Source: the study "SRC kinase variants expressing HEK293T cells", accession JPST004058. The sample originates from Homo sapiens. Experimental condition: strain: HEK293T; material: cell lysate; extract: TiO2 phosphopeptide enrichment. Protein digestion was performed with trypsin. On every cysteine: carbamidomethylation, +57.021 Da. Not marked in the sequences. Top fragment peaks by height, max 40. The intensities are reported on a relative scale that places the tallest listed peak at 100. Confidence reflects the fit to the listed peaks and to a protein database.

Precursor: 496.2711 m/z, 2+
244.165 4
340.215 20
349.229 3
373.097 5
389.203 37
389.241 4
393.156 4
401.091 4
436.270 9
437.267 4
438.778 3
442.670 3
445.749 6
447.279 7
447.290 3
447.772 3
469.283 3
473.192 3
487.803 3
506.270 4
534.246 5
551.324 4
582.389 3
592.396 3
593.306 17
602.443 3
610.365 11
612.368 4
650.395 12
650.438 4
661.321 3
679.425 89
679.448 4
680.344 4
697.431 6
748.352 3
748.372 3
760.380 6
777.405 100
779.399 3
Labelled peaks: y2+ (244.165) | y5+ (680.344) | y6+ (777.405) | y6++ (389.203) | y7++ (445.749) | b6+ (748.372) | y3-H2O+ (393.156) | y4-H3PO4+ (469.283) | y6-H3PO4+ (679.425) | y6-NH3+ (760.380) | y6-H3PO4++ (340.215) | b6-H3PO4+ (650.395) | precursor-H3PO4++ (447.279) | int(PIRS[Phospho]) (534.246)
Proposed peptide: TLPIRS[Phospho]PK
Certainty: confident
Alternative assignments: n/a
Molecular formula: C41H75N12O14P
Theoretical neutral mass: 990.5263 Da
Intensity explained: 72%
Bonds covered: 4 of 7
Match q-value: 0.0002
Source protein: Telomere-associated protein RIF1 (RIF1, Q5UIP0)
Organism: Homo sapiens
Measured neutral mass: 990.528 Da
Order taken from the database: I4-S6, P7-K8